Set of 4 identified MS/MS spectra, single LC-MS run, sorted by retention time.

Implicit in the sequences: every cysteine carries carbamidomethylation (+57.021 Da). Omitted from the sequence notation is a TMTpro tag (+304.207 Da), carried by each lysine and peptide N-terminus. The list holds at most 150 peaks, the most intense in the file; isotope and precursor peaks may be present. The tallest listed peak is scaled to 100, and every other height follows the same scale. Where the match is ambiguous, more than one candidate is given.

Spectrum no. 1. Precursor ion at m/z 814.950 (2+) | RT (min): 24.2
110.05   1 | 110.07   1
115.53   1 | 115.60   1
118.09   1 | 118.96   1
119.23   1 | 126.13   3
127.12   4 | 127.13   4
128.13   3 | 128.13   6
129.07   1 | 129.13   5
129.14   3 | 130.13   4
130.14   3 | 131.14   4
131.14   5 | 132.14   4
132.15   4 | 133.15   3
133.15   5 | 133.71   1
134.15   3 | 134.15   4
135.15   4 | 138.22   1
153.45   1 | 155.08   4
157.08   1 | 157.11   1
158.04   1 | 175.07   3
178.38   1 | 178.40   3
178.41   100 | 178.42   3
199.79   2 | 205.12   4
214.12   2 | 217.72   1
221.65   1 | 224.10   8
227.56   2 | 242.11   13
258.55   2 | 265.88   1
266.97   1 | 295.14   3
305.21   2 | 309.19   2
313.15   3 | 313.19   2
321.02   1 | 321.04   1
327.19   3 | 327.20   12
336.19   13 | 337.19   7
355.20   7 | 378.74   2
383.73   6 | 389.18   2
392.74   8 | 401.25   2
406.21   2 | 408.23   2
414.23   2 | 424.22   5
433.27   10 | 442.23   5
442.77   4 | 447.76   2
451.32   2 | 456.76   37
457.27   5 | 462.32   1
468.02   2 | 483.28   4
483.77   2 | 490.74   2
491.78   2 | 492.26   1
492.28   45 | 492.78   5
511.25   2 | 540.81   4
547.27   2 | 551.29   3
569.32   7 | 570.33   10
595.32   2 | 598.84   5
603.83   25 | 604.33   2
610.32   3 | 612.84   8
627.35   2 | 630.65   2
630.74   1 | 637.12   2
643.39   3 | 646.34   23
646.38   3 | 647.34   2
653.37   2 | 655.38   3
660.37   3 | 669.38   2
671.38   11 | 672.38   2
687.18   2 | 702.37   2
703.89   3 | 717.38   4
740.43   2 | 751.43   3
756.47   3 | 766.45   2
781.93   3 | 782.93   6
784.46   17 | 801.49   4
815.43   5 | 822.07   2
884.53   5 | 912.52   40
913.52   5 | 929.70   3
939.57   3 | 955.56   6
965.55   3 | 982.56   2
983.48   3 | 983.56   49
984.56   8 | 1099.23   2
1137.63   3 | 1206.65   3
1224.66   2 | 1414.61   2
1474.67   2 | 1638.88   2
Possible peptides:
1) QHTLQAPGSISSV - secure
Theoretical neutral mass: 1627.8854 Da
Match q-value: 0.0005
Protein match: Heat shock 70 kDa protein 14 (HSPA14, Q0VDF9)
Position in protein: 427-439
Termini: one end was not made by the enzyme
Marked peaks:
m/z 110.07: Imm-H
m/z 118.09: y1
m/z 126.13: reporter ion
m/z 127.12: reporter ion
m/z 127.13: reporter ion
m/z 128.13: reporter ion
m/z 128.13: reporter ion
m/z 129.13: reporter ion
m/z 129.14: reporter ion
m/z 130.13: reporter ion
m/z 130.14: reporter ion
m/z 131.14: reporter ion
m/z 131.14: reporter ion
m/z 132.14: reporter ion
m/z 132.15: reporter ion
m/z 133.15: reporter ion
m/z 133.15: reporter ion
m/z 134.15: reporter ion
m/z 134.15: reporter ion
m/z 135.15: reporter ion
m/z 155.08: int(PG)
m/z 175.07: int(SS)
m/z 205.12: y2
m/z 224.10: int(PGS-H2O)
m/z 242.11: int(PGS)
m/z 305.21: intact tag
m/z 313.15: int(APGS)
m/z 313.19: int(LQA)
m/z 355.20: int(PGSI)
m/z 414.23: int(TLQA)
m/z 433.27: b1
m/z 442.23: int(PGSIS)
m/z 483.28: b6-H2O(2+)
m/z 483.77: b6-NH3(2+)
m/z 492.28: b6(2+)
m/z 492.78: b6(2+)+i
m/z 540.81: b7(2+)
m/z 569.32: b8(2+)
m/z 570.33: b2
m/z 603.83: b9-H2O(2+)
m/z 604.33: b9-H2O(2+)+i
m/z 612.84: b9(2+)
m/z 643.39: a3
m/z 646.34: y7
m/z 647.34: y7+i
m/z 653.37: b3-H2O
m/z 660.37: b10-H2O(2+)
m/z 669.38: b10(2+)
m/z 671.38: b3
m/z 672.38: b3+i
m/z 703.89: b11-H2O(2+)
m/z 717.38: y8
m/z 756.47: a4
m/z 766.45: b4-H2O
m/z 784.46: b4
m/z 884.53: a5
m/z 912.52: b5
m/z 913.52: b5+i
m/z 955.56: a6
m/z 965.55: b6-H2O
m/z 983.56: b6
m/z 984.56: b6+i
m/z 1137.63: b8
m/z 1206.65: b9-H2O
m/z 1224.66: b9

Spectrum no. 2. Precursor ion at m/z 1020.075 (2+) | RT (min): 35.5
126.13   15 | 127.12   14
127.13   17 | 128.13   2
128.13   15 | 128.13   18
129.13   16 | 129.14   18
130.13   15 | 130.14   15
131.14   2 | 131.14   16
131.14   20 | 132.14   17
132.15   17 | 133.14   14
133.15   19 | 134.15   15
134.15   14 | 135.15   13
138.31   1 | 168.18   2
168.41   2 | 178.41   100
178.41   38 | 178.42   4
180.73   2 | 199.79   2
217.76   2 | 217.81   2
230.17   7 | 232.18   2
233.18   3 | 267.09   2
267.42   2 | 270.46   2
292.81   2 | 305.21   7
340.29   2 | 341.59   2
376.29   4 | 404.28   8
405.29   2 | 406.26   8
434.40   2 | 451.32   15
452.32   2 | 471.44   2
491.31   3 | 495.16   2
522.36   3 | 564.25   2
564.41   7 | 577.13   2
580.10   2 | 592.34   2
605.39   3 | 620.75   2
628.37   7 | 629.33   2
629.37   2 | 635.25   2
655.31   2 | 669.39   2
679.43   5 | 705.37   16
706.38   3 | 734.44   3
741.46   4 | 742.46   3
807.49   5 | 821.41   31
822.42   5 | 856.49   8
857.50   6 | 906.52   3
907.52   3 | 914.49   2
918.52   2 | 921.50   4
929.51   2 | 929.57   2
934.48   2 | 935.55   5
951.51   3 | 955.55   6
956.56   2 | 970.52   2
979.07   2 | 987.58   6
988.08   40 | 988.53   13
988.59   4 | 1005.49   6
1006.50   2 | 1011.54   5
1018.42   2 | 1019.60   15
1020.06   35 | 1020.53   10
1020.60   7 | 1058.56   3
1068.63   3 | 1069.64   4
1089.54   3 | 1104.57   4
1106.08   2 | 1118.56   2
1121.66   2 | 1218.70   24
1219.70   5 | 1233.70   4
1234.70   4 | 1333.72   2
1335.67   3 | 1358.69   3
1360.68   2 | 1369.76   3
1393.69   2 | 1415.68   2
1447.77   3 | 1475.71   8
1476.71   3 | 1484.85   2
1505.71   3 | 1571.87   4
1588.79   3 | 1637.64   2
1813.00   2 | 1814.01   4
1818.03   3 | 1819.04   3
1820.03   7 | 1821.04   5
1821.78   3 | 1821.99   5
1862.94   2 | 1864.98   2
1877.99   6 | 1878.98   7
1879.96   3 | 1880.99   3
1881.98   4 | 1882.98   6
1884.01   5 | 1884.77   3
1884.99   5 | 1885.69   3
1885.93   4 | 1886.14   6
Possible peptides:
1) VSHIDVITAEM(ox)AK selected as M+1 - probable
Theoretical neutral mass: 2037.1426 Da
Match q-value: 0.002
Protein match: Structural maintenance of chromosomes protein 3 (SMC3, Q9UQE7)
Position in protein: 1195-1207
Marked peaks:
m/z 126.13: reporter ion
m/z 127.12: reporter ion
m/z 127.13: reporter ion
m/z 128.13: reporter ion
m/z 128.13: reporter ion
m/z 128.13: reporter ion
m/z 129.13: reporter ion
m/z 129.14: reporter ion
m/z 130.13: reporter ion
m/z 130.14: reporter ion
m/z 131.14: reporter ion
m/z 131.14: reporter ion
m/z 131.14: reporter ion
m/z 132.14: reporter ion
m/z 132.15: reporter ion
m/z 133.14: reporter ion
m/z 133.15: reporter ion
m/z 134.15: reporter ion
m/z 134.15: reporter ion
m/z 135.15: reporter ion
m/z 305.21: intact tag
m/z 376.29: a1
m/z 404.28: b1
m/z 405.29: b1+i
m/z 451.32: y1
m/z 452.32: y1+i
m/z 491.31: b2
m/z 522.36: y2
m/z 605.39: y3-CH4SO
m/z 628.37: b3
m/z 629.37: b3+i
m/z 669.39: y3
m/z 734.44: y4-CH4SO
m/z 741.46: b4
m/z 742.46: b4+i
m/z 856.49: b5
m/z 906.52: y6-CH4SO
m/z 907.52: y6-CH4SO+i
m/z 955.55: b6
m/z 956.56: b6+i
m/z 970.52: y6
m/z 987.58: p-CH4SO(2+)
m/z 988.08: p-CH4SO(2+)+i
m/z 988.59: p-CH4SO(2+)+2i
m/z 1068.63: b7
m/z 1069.64: b7+i
m/z 1233.70: y9-CH4SO
m/z 1234.70: y9-CH4SO+i
m/z 1369.76: b10

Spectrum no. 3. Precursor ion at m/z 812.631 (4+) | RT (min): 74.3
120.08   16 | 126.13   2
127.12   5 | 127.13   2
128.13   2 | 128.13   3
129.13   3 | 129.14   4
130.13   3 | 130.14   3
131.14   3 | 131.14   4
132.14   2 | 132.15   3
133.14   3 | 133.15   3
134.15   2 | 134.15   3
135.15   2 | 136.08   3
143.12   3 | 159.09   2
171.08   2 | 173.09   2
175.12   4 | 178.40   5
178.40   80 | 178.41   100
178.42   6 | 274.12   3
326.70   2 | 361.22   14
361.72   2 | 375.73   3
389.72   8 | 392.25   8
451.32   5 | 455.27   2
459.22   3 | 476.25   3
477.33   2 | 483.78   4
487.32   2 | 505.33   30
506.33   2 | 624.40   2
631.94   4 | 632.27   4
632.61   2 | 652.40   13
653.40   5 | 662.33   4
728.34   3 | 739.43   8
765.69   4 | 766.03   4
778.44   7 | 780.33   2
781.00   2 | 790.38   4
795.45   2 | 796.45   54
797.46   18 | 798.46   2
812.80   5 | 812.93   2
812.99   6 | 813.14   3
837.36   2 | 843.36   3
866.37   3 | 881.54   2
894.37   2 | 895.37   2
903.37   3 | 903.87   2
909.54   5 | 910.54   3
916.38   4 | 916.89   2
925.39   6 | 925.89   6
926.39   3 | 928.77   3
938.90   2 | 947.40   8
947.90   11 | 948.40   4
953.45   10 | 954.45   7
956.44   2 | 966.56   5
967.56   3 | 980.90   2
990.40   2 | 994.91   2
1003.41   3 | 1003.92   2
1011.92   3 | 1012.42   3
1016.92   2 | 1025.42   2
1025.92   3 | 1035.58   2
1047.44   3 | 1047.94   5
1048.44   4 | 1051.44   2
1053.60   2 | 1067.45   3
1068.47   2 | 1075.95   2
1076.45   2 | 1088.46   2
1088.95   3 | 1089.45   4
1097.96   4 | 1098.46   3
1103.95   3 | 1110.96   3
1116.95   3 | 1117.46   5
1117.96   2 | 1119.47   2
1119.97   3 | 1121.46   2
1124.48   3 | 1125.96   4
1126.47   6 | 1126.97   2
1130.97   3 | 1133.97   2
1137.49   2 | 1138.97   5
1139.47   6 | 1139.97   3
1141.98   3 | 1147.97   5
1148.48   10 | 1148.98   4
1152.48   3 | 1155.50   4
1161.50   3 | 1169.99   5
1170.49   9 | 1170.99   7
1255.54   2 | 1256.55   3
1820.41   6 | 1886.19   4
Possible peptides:
1) SIFSGIGSTAEPVSQSTTSDYQWDVSR with a calcium ion in place of two protons (+37.947 Da); the site is not settled - probable
Protein match: Protein LYRIC (MTDH, Q86UE4)
Position in protein: 344-370
Marked peaks:
m/z 120.08: Imm-F
m/z 126.13: reporter ion
m/z 127.12: reporter ion
m/z 127.13: reporter ion
m/z 128.13: reporter ion
m/z 128.13: reporter ion
m/z 129.13: reporter ion
m/z 129.14: reporter ion
m/z 130.13: reporter ion
m/z 130.14: reporter ion
m/z 131.14: reporter ion
m/z 131.14: reporter ion
m/z 132.14: reporter ion
m/z 132.15: reporter ion
m/z 133.14: reporter ion
m/z 133.15: reporter ion
m/z 134.15: reporter ion
m/z 134.15: reporter ion
m/z 135.15: reporter ion
m/z 136.08: Imm-Y
m/z 159.09: Imm-W
m/z 175.12: y1
m/z 361.22: y3
m/z 392.25: b1
m/z 459.22: y4-NH3
m/z 476.25: y4
m/z 477.33: a2
m/z 487.32: b2-H2O
m/z 505.33: b2
m/z 506.33: b2+i
m/z 624.40: a3
m/z 652.40: b3
m/z 653.40: b3+i
m/z 662.33: y5
m/z 739.43: b4
m/z 778.44: b5-H2O
m/z 790.38: y6
m/z 796.45: b5
m/z 797.46: b5+i
m/z 798.46: b5+2i
m/z 881.54: a6
m/z 909.54: b6
m/z 910.54: b6+i
m/z 953.45: y7
m/z 954.45: y7+i
m/z 966.56: b7
m/z 967.56: b7+i
m/z 1003.41: y17-NH3(2+)
m/z 1003.92: y17-NH3(2+)+i
m/z 1011.92: y17(2+)
m/z 1012.42: y17(2+)+i
m/z 1035.58: b8-H2O
m/z 1047.44: y18(2+)
m/z 1047.94: y18(2+)+i
m/z 1048.44: y18(2+)+2i
m/z 1051.44: y8-NH3
m/z 1053.60: b8
m/z 1068.47: y8
m/z 1088.95: y19-H2O(2+)
m/z 1089.45: y19-NH3(2+)
m/z 1097.96: y19(2+)
m/z 1098.46: y19(2+)+i
m/z 1137.49: y9-H2O
m/z 1155.50: y9
m/z 1169.99: y21(2+)
m/z 1170.49: y21(2+)+i
m/z 1170.99: y21(2+)+2i
m/z 1256.55: y10

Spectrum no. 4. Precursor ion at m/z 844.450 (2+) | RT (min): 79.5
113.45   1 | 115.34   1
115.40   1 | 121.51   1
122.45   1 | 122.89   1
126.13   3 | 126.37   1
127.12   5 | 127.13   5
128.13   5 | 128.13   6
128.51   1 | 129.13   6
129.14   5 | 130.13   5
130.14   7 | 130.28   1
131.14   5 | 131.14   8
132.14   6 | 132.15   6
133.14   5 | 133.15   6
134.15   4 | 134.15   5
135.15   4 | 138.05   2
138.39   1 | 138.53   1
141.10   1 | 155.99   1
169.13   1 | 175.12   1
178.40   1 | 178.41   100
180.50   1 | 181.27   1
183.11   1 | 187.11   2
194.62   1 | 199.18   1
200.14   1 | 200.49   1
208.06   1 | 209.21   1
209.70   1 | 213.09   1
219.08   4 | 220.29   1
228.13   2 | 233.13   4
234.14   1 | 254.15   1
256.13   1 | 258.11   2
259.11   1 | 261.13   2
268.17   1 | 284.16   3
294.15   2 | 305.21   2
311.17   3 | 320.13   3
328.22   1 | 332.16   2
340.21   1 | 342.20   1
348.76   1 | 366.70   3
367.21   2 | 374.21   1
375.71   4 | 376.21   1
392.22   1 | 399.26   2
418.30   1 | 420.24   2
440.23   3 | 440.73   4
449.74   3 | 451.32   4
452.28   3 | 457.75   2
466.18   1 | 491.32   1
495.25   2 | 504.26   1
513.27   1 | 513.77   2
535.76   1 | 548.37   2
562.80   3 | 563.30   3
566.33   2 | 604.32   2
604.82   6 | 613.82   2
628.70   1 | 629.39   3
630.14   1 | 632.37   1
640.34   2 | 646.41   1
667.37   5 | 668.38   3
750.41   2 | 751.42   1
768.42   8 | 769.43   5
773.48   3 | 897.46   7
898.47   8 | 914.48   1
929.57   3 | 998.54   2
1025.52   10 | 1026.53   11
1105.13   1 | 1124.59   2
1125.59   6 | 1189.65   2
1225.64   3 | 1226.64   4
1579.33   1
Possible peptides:
1) NFTTEQVTAM(ox)LL - probable
Theoretical neutral mass: 1686.8823 Da
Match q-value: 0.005
Protein match: Heat shock 70 kDa protein 4 (HSPA4, P34932)
Position in protein: 111-122
Termini: one end was not made by the enzyme
Marked peaks:
m/z 126.13: reporter ion
m/z 127.12: reporter ion
m/z 127.13: reporter ion
m/z 128.13: reporter ion
m/z 128.13: reporter ion
m/z 129.13: reporter ion
m/z 129.14: reporter ion
m/z 130.13: reporter ion
m/z 130.14: reporter ion
m/z 131.14: reporter ion
m/z 131.14: reporter ion
m/z 132.14: reporter ion
m/z 132.15: reporter ion
m/z 133.14: reporter ion
m/z 133.15: reporter ion
m/z 134.15: reporter ion
m/z 134.15: reporter ion
m/z 135.15: reporter ion
m/z 305.21: intact tag
m/z 328.22: y3-CH4SO
m/z 374.21: y3-H2O
m/z 392.22: y3
m/z 399.26: y4-CH4SO
m/z 566.33: b2
m/z 667.37: b3
m/z 668.38: b3+i
m/z 750.41: b4-H2O
m/z 751.42: b4-H2O+i
m/z 768.42: b4
m/z 769.43: b4+i
m/z 897.46: b5
m/z 898.47: b5+i
m/z 1025.52: b6
m/z 1026.53: b6+i
m/z 1124.59: b7
m/z 1225.64: b8
m/z 1226.64: b8+i

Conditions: The sample analysed here came from Homo sapiens. Sample conditions: strain: HCT116; material: cell lysate; extract: soluble fraction after 48-58 °C heat gradient; multiplexed treatments: water control, O-acetyl-ADP-ribose, ADP-ribose, nicotinamide, NAD, AMP (1 mM each). Protein digestion was performed with trypsin. The spectra come from Orbitrap Fusion Lumos, and fragmentation was by HCD.